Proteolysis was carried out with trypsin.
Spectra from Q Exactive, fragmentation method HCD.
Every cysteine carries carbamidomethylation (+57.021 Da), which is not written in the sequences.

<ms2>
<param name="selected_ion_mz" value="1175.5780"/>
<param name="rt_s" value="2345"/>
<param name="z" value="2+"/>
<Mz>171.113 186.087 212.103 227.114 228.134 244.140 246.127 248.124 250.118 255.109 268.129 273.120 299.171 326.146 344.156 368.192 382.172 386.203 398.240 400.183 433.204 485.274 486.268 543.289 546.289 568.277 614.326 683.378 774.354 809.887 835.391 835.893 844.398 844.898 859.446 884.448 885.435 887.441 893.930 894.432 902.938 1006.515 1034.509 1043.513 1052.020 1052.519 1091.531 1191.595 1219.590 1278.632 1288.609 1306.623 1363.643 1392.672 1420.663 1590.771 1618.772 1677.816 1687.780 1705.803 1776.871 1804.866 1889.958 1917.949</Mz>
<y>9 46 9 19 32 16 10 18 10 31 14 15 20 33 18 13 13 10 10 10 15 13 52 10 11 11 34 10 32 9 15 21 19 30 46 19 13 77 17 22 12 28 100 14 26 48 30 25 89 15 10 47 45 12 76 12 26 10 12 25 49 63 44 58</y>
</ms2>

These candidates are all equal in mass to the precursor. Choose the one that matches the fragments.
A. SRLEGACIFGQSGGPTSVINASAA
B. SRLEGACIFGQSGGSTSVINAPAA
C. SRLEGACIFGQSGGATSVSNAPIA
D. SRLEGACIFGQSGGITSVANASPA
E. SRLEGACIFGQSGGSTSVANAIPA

Best fit: A
b and y ions that find a matching peak: 22 for A, 12 for B, 14 for C, 12 for D and 13 for E.

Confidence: almost certain, 99%
Ions assigned: 248.124 = y3; 433.204 = y5; 546.289 = y6; 244.140 = b2; 486.268 = b4; 543.289 = b5; 614.326 = b6; 774.354 = b7; 887.441 = b8; 1034.509 = b9; 1091.531 = b10; 1219.590 = b11; 1306.623 = b12; 1363.643 = b13; 1420.663 = b14; 1618.772 = b16; 809.887 = b16(2+); 1705.803 = b17; 1804.866 = b18; 902.938 = b18(2+); 1917.949 = b19; 1052.020 = b21(2+); 227.114 = b2-NH3; 1288.609 = b12-H2O; 1687.780 = b17-H2O; 844.398 = b17-H2O(2+); 893.930 = b18-H2O(2+); 894.432 = b18-NH3(2+); 1043.513 = b21-NH3(2+); 859.446 = a8; 1006.515 = a9; 1191.595 = a11; 1278.632 = a12; 1392.672 = a14; 1590.771 = a16; 1776.871 = a18; 1889.958 = a19; 186.087 = internal-GQ; 212.103 = internal-GGP; 228.134 = internal-IN; 255.109 = internal-GQS-H2O; 273.120 = internal-GQS; 299.171 = internal-INA; 344.156 = internal-NASA; 386.203 = internal-INAS; 398.240 = internal-VINA; 844.898 = b17-H2O(2+)+i; 1052.519 = b21(2+)+i